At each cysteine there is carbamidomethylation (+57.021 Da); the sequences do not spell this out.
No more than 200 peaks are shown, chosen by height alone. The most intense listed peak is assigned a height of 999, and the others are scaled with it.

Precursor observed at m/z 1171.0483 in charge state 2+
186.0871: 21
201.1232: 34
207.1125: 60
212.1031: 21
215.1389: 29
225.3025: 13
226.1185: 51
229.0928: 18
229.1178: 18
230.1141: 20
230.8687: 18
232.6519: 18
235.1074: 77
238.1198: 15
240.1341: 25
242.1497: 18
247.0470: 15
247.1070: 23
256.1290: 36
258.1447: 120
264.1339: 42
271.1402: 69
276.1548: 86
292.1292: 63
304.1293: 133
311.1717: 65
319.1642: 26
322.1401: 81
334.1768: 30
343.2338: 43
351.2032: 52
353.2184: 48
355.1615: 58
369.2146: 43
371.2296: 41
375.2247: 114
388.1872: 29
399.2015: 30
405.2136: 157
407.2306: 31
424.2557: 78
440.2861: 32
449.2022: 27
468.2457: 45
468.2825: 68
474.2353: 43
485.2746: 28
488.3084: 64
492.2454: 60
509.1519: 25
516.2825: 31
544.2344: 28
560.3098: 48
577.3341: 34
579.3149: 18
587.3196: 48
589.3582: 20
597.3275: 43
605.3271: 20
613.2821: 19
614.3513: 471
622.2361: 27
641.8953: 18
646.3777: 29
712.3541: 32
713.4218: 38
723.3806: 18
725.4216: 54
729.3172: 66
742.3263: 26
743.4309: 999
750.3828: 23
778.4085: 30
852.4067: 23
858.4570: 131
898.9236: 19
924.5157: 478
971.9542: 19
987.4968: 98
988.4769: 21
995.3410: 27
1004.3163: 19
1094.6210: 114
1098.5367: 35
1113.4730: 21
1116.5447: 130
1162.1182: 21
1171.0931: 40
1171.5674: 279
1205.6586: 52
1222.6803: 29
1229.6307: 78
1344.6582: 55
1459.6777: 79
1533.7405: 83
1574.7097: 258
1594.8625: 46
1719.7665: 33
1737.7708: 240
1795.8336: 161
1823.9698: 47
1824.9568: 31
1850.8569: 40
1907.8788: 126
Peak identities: 351.20 y3 +FGK, 852.41 y8, 1795.83 y16, 971.95 y17 2+ +F, 271.14 b3 +NGV, 399.20 b4 +Q, 334.18 y3-NH3, 405.21 y4-NH3
Peptide: NGVQFPAFTFENHAETEAFGK
Match confidence: 90%
Modifications: none
Calculated monoisotopic mass: 2340.0811 Da
Mass error: +0.4 ppm
Matched intensity: 7%
Cleavages seen: 5 of 20
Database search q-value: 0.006
Source protein: Mannan polymerase I complex VAN1 subunit (VAN1, P23642)
Protein positions: 472-492
Precursor neutral mass: 2340.082 Da

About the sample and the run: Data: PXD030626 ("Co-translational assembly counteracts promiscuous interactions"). The sample was sourced from Saccharomyces cerevisiae. Sample conditions: material: affinity pull-down eluate. Protein digestion was performed with trypsin. What were the spectra measured on? Orbitrap Fusion Lumos. The software merged each recognised isotope cluster into one peak at charge 1.